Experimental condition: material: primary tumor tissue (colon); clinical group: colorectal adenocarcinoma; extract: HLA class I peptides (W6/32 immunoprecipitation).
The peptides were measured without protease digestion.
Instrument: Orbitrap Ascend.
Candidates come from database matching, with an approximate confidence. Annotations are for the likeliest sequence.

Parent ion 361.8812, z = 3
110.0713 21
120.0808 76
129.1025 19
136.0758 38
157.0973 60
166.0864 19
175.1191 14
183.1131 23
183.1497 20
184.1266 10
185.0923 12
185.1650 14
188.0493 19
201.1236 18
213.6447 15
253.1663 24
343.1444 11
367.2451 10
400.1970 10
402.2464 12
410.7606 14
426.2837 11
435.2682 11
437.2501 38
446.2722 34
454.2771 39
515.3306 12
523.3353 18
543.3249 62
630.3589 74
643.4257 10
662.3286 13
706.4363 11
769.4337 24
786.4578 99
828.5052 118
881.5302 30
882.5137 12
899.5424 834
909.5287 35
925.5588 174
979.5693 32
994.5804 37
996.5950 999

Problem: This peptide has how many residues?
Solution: Number of residues: 10.

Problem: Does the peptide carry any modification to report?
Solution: No, none.

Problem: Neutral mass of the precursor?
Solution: The m/z less the proton mass (1.00728), all multiplied by 3, is 1082.622 Da.

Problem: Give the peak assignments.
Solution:
- 446.2722: y4
- 543.3249: y5 +P
- 630.3589: y6 +S
- 786.4578: y7 +R
- 899.5424: y8 +L
- 996.5950: y9 +P
- 185.0923: b2 +SP
- 454.2771: b4 +LR
- 994.5804: b9
- 769.4337: y7-NH3
- 881.5302: y8-H2O
- 882.5137: y8-NH3
- 979.5693: y9-NH3
- 437.2501: b4-NH3
- 157.0973: a2
- 426.2837: a4
- 367.2451: internal PLR

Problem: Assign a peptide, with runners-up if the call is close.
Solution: SPLRSPIRSA - 99%

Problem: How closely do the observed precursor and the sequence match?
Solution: The mass error is +2.0 ppm, as the calculated m/z is 361.8805.

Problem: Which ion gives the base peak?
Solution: The ion y9 accounts for m/z 996.5950: the last 9 residues (PLRSPIRSA), charge 1+.

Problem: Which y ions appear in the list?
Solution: y4, y5, y6, y7, y8 and y9.

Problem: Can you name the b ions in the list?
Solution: b2, b4 and b9.